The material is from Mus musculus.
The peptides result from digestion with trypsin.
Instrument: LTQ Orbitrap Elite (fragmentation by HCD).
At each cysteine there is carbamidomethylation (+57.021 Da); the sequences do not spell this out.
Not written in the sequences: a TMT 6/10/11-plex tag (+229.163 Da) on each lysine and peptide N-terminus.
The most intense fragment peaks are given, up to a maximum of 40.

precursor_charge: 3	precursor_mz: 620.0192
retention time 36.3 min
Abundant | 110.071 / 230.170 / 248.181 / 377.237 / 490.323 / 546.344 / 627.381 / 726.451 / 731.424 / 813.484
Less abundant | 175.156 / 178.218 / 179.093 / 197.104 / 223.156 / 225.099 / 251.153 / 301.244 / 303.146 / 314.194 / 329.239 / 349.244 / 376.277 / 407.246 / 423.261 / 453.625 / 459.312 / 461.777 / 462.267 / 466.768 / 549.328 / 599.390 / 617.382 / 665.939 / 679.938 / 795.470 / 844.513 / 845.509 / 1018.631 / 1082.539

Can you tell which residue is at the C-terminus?
K (lysine).

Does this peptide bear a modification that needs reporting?
Yes - oxidation on M11.

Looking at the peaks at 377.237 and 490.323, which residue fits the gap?
The peaks are 113.086 apart, matching leucine or isoleucine (L/I) with residue mass 113.084.

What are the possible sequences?
FIHVSHLNASM[Oxidation]K [0.99]

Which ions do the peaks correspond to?
110.071 -> H immonium, 230.170 -> whole tag, 627.381 -> b3, 490.323 -> b2, 377.237 -> b1, 731.424 -> y5-CH4SO, 726.451 -> b4, 546.344 -> y3-CH4SO, 813.484 -> b5, 376.277 -> y1, 197.104 -> internal-SH-CO, 314.194 -> b3(2+), 617.382 -> y4-CH4SO, 225.099 -> internal-SH, 459.312 -> y2-CH4SO, 845.509 -> y6-CH4SO isotope, 795.470 -> b5-H2O, 844.513 -> y6-CH4SO, 599.390 -> a3, 466.768 -> b6-H2O(2+), 407.246 -> b5(2+), 349.244 -> a1, 223.156 -> internal-IH-CO, 251.153 -> internal-IH

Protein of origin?
NADH dehydrogenase [ubiquinone] 1 alpha subcomplex subunit 9, mitochondrial (Ndufa9, Q9DC69), residues 164 to 175.

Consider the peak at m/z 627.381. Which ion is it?
Identity of m/z 627.381: b3 - the first 3 residues (FIH), charge 1+.

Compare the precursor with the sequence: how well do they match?
The calculated m/z comes out at 620.0185, for an error of +1.1 ppm.

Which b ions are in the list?
b1, b2, b3, b4 and b5.